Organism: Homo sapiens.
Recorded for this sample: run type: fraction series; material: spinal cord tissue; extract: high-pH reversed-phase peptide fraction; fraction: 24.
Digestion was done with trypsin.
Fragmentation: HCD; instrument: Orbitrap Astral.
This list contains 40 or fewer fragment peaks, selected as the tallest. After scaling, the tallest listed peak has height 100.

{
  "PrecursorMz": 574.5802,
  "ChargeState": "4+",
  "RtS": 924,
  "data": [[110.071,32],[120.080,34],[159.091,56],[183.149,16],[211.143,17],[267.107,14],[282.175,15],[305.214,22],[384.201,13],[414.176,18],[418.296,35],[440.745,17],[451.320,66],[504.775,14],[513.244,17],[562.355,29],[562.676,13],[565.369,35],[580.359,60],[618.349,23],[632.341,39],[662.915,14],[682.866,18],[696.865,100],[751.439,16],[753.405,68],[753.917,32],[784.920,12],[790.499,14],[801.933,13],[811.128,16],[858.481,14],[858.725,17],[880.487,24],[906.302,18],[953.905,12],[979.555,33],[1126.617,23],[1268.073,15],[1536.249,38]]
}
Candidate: (+304.21)-IFWEVFHELPLEK(+304.21) (0.99)
Modified residues: a TMTpro tag on the N-terminus and a TMTpro tag on K13
Molecular formula: C100[13C]14H169N19[15N]4O26
Monoisotopic mass: 2294.2960 Da
Precursor error: -1.9 ppm
Matched intensity: 76%
Cleavages seen: 12 of 12
Species: Homo sapiens
Peak assignments: 110.07: H immonium, 120.08: F immonium, 159.09: W immonium, 183.15: LP-CO internal, 211.14: LP internal, 267.11: HE internal, 282.18: y2-NH3^2, 305.21: whole tag, 384.20: VFH internal, 414.18: FHE internal, 418.30: b1, 451.32: y1, 513.24: EVFH internal, 562.36: y2-H2O, 565.37: b2, 580.36: y2, 632.34: b7^2, 696.87: b8^2, 751.44: b3, 753.41: b9^2, 790.50: y4, 801.93: b10^2, 858.48: b11^2, 880.49: b4, 979.56: b5, 1126.62: b6